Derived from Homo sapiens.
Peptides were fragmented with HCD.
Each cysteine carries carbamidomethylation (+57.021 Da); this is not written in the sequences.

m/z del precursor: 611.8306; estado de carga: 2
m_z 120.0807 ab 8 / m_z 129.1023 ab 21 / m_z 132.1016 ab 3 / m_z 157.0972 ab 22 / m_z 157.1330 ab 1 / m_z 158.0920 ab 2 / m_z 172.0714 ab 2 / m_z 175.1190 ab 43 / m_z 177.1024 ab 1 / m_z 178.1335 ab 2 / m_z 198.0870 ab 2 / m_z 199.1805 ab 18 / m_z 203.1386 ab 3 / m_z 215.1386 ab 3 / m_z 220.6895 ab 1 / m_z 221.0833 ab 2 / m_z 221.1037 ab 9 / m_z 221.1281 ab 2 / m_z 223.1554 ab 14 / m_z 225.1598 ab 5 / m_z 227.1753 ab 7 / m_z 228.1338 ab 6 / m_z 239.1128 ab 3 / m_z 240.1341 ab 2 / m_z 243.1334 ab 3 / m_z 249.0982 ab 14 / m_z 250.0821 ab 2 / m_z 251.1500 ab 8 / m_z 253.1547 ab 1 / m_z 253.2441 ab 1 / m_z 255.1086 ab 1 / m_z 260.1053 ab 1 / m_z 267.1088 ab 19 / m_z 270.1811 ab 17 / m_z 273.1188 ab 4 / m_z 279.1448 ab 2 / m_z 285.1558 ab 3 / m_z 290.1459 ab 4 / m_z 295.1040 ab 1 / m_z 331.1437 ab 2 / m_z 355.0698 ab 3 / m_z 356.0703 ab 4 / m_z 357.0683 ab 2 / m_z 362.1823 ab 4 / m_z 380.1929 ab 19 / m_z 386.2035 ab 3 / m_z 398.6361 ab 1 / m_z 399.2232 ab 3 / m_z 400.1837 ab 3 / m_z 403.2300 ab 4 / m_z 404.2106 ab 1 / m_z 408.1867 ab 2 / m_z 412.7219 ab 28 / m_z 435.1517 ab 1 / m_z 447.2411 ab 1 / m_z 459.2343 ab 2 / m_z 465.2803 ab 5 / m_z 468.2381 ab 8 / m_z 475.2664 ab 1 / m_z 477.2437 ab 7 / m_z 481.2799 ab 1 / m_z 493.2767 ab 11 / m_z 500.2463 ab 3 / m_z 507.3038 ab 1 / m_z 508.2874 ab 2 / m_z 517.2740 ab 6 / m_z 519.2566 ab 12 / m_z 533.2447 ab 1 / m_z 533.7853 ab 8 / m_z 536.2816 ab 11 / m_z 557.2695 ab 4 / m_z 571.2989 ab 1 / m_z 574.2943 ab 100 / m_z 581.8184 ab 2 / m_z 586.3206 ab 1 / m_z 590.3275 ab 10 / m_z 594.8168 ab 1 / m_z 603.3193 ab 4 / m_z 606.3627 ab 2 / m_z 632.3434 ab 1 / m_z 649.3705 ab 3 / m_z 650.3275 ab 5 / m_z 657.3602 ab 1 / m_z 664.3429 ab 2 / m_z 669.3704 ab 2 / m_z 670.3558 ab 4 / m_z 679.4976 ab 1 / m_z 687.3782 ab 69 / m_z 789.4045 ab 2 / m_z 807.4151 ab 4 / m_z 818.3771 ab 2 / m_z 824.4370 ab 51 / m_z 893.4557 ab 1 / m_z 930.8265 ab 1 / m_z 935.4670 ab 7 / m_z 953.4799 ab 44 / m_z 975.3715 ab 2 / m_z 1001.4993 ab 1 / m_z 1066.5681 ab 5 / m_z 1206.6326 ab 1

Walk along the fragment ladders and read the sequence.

Converting the precursor at m/z 611.8306 (2+) to neutral mass gives 1221.647 Da.

y ladder as read from the C-terminus, with water plus a proton (19.018) as the base:
y1 175.1190: +156.1012 = R
y2 290.1459: +115.0269 = D
y3 403.2300: +113.0841 = L/I
y4 517.2740: +114.0440 = N
y5 574.2943: +57.0203 = G
y6 687.3782: +113.0839 = L/I
y7 824.4370: +137.0588 = H
y8 953.4799: +129.0429 = E
y9 1066.5681: +113.0882 = L/I
Between the last y ion and the whole peptide (MH+): 156.09 = maybe R, or G + V; order not shown

b series read N-terminus first; origin at a proton (1.007):
b? 157.0972: +156.0899 = maybe R, or G + V; order not shown
b? 270.1811: +113.0839 = L/I
b? 399.2232: +129.0421 = E
b? 536.2816: +137.0584 = H
b? 649.3705: +113.0889 = L/I

Result: {156.0899}LEHLGNLDR, incomplete where a mass is shown. L = Leu or Ile.

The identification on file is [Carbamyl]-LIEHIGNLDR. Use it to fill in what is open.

156.0899: [Carbamyl]-L, 156.090 by calculation
The whole peptide comes to 1221.647 Da, against 1221.647 measured.

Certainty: 99%
Fragment ions: 574.29 is y5+, 687.38 is y6+, 824.44 is y7+, 953.48 is y8+, 175.12 is y1+, 412.72 is y7++, 157.10 is b1+, 129.10 is a1+, 267.11 is int. EH, 380.19 is int. IEH, 270.18 is b2+, 223.16 is int. HI-CO, 249.10 is int. EH-H2O, 536.28 is b4+, 493.28 is int. IEHI, 468.24 is y8-H2O++, 251.15 is int. HI, 533.79 is y9++, 477.24 is y8++, 935.47 is y8-H2O+, 517.27 is y4+, 228.13 is int. NL, 1066.57 is y9+, 362.18 is int. IEH-H2O, 290.15 is y2+, 557.27 is y5-NH3+, 273.12 is y2-NH3+, 670.36 is y6-NH3+, 403.23 is y3+, 807.42 is y7-NH3+, 603.32 is precursor-NH3++, 386.20 is y3-NH3+, 285.16 is int. IGN, 239.11 is int. EH-CO, 243.13 is int. IE, 215.14 is int. IE-CO, 399.22 is b3+, 649.37 is b5+, 500.25 is y4-NH3+, 400.18 is int. GNLD, 508.29 is a4+, 158.09 is y1-NH3+, 669.37 is y6-H2O+, 172.07 is int. GN, 404.21 is y7-NH3++